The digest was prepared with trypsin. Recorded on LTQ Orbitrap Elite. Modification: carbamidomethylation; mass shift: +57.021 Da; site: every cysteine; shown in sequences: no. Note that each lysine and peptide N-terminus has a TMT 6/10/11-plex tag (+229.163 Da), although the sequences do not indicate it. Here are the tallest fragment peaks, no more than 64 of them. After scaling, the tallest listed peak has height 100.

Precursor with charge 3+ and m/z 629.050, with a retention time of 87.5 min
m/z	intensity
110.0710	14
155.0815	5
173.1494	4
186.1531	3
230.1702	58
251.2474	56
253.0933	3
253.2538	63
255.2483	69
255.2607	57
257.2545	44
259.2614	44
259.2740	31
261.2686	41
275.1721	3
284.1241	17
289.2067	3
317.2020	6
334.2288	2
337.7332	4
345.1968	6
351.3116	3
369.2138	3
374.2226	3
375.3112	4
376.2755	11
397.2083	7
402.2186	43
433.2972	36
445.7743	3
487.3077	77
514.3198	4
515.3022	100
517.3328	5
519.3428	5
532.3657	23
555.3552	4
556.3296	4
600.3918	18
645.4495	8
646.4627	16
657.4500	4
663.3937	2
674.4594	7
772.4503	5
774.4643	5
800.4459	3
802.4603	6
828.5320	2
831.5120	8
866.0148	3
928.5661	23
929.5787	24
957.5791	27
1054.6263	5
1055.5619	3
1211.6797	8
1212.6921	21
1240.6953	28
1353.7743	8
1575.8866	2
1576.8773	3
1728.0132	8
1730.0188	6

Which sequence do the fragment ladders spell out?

The 3+ precursor ion, m/z 629.050, has neutral mass 1884.128 Da.

y series, read from the C-terminus, beginning at water plus a proton (19.018):
y1 376.2755: +357.2577 = K(+229.16)
y2 433.2972: +57.0217 = G
y3 532.3657: +99.0685 = V
y4 645.4495: +113.0838 = L/I
y ion 831.5120: +186.0625 = possibly W, or A + D, or E + G
y ion 928.5661: +97.0541 = P
y ion 1211.6797: +283.1136 = possibly P + W
Spacing between the final y ion and MH+: 673.46 = possibly K(+229.16) + S, after taking off the terminal +229.16

b series | from N-terminus | start H+ (1.007):
b1 317.2020: +316.1947 = S with the terminal +229.16
b2 674.4594: +357.2574 = K(+229.16)
b4 828.5320: +154.0726 = possibly G + P
b5 957.5791: +129.0471 = E
b6 1054.6263: +97.0472 = P
b ion 1240.6953: +186.0690 = possibly W, or A + D, or E + G
b ion 1353.7743: +113.0790 = L/I
Taking water and the last b ion from MH+ leaves 513.35 = possibly K(+229.16) + R

So far the sequence reads SK[154.0726 Da]EP[186.0690 Da]LVGK, with masses in place of the unread parts. Each L may be isoleucine.

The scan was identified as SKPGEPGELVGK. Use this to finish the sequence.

154.0726 = PG (calculated 154.074)
186.0690 = GE (calculated 186.064)
Whole peptide: calculated 1884.129 Da, measured 1884.128.

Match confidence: 0.99
Peak annotations:
* 230.1702 = tag ion
* 284.1241 = int PGE
* 289.2067 = a1
* 317.2020 = b1
* 337.7332 = b2++
* 376.2755 = y1
* 397.2083 = int PGEL
* 433.2972 = y2
* 532.3657 = y3
* 556.3296 = b7++
* 645.4495 = y4
* 646.4627 = a2
* 674.4594 = b2
* 828.5320 = b4
* 831.5120 = y6
* 928.5661 = y7
* 929.5787 = a5
* 957.5791 = b5
* 1054.6263 = b6
* 1211.6797 = y10
* 1212.6921 = a8
* 1240.6953 = b8
* 1353.7743 = b9